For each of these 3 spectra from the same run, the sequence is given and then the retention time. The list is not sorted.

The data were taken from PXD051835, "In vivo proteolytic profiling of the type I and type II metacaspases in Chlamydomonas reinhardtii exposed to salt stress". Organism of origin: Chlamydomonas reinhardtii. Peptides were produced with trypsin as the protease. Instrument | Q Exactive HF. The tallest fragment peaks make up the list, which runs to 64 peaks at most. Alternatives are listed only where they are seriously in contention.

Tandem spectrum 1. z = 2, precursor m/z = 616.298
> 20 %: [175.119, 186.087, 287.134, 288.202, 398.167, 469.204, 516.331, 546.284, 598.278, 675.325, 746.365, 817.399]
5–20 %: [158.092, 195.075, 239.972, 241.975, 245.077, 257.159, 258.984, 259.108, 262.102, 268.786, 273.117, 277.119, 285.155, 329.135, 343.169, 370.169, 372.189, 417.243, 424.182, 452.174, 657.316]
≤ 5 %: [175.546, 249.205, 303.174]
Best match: QTGQAAEEELR
Match confidence: firm
Peaks accounted for: 175.12 y1, 288.20 y2, 417.24 y3, 546.28 y4, 675.33 y5, 746.37 y6, 817.40 y7, 287.13 b3, 158.09 y1-NH3, 657.32 y5-H2O, 398.17 b4-NH3, 469.20 b5-NH3, 186.09 int. GQ
tR = 62.0 min

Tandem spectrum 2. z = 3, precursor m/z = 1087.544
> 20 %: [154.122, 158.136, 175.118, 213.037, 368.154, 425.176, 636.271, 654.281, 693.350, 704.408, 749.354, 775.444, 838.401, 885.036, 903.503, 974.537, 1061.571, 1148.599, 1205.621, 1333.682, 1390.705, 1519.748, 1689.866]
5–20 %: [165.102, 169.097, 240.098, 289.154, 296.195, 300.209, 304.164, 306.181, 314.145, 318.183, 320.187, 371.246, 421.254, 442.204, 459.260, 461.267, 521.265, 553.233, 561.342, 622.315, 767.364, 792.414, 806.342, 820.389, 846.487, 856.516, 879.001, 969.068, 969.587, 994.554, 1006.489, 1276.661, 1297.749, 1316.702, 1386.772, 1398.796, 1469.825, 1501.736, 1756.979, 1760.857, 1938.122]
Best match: [Gln->pyro-Glu]-QQQGQTLASVTDLFAGLEGGAGSSAGAAPSVFVR
Match confidence: firm
Peaks accounted for: 175.12 y1, 421.25 y3, 704.41 y6, 775.44 y7, 846.49 y8, 903.50 y9, 974.54 y10, 1061.57 y11, 1148.60 y12, 1205.62 y13, 1276.66 y14, 1333.68 y15, 1390.71 y16, 1519.75 y17, 1689.87 y19, 240.10 b2, 368.15 b3, 425.18 b4, 553.23 b5, 654.28 b6, 767.36 b7, 838.40 b8, 1501.74 y17-H2O, 636.27 b6-H2O, 749.35 b7-H2O, 820.39 b8-H2O, 1006.49 b10-H2O, 169.10 int. AP, 314.15 int. QQG, 442.20 int. QQGQ
tR = 191.7 min

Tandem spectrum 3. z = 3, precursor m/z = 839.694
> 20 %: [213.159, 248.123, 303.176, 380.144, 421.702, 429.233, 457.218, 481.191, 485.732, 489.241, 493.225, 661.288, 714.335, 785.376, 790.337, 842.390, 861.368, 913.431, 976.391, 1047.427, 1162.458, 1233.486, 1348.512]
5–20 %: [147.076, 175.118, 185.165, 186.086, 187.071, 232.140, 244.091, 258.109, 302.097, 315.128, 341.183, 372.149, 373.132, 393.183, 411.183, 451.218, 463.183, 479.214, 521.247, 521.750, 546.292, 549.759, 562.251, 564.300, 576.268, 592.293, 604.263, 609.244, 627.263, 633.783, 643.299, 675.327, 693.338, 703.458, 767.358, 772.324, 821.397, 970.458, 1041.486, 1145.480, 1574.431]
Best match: TPAATSNAAGAGAGADADADAEGDGEAGR
Match confidence: firm
Peaks accounted for: 175.12 y1, 232.14 y2, 303.18 y3, 489.24 y5, 604.26 y6, 661.29 y7, 790.34 y8, 861.37 y9, 976.39 y10, 1047.43 y11, 1162.46 y12, 1233.49 y13, 1348.51 y14, 341.18 b4, 643.30 b7, 714.34 b8, 785.38 b9, 842.39 b10, 913.43 b11, 970.46 b12, 1041.49 b13, 772.32 y8-H2O, 767.36 b9-H2O, 186.09 int. NA, 187.07 int. AD, 244.09 int. GAD, 258.11 int. ADA, 302.10 int. DAD, 315.13 int. AGAD, 373.13 int. ADAD
tR = 50.6 min